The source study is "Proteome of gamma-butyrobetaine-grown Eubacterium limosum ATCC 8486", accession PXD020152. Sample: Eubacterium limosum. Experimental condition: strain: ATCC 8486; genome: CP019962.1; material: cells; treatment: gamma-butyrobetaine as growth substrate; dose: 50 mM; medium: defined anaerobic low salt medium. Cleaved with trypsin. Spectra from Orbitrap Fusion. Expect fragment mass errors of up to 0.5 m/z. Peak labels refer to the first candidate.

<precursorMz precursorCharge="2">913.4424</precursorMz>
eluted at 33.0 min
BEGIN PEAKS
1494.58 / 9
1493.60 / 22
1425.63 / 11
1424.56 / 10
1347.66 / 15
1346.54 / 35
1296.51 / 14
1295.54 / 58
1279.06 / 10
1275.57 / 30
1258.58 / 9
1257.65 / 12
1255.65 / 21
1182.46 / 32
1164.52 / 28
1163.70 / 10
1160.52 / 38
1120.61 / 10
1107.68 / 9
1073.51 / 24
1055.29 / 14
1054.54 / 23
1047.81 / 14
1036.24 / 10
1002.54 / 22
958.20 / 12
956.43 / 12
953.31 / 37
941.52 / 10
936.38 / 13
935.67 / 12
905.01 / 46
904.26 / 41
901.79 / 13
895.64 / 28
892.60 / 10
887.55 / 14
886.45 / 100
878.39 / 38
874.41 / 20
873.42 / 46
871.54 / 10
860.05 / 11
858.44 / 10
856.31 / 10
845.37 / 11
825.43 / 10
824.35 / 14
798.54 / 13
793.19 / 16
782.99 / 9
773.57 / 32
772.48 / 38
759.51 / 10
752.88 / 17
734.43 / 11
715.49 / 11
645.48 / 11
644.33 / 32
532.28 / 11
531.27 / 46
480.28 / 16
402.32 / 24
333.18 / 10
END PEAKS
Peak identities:
y(3): 402.32
y(4): 531.27
y(5): 644.33
y(6): 715.49
y(7): 772.48
y(8): 873.42
y(9): 1002.54
y(10): 1073.51
y(11): 1160.52
y(12): 1275.57
y(13): 1346.54
y(14): 1493.60
y(15)++: 782.99
b(3): 333.18
b(4): 480.28
b(8): 824.35
b(9): 953.31
b(10): 1054.54
b(12): 1182.46
b(13): 1295.54
b(14): 1424.56
b(9)-NH3: 936.38
b(12)-H2O: 1164.52
precursor-H2O++: 904.26
y(4) 13C: 532.28
y(5) 13C: 645.48
y(8) 13C: 874.41
b(13) 13C: 1296.51
y(13) 13C: 1347.66
b(14) 13C: 1425.63
y(14) 13C: 1494.58
Candidates, best first:
1. NFAFADSAETGAIENLR (prob. 99%)
Chemical formula: C79H120N22O28
Theoretical neutral mass: 1824.8642 Da
Error: +3.3 ppm
Backbone bonds with an ion: 13 of 16
Protein: Holliday junction branch migration complex subunit RuvA (ruvA, A0AAC9W2U5)
Protein positions: 134-150
Organism: Eubacterium limosum
Neutral mass: 1824.870 Da
Residues the ladder does not order: N1-F2, N15-R17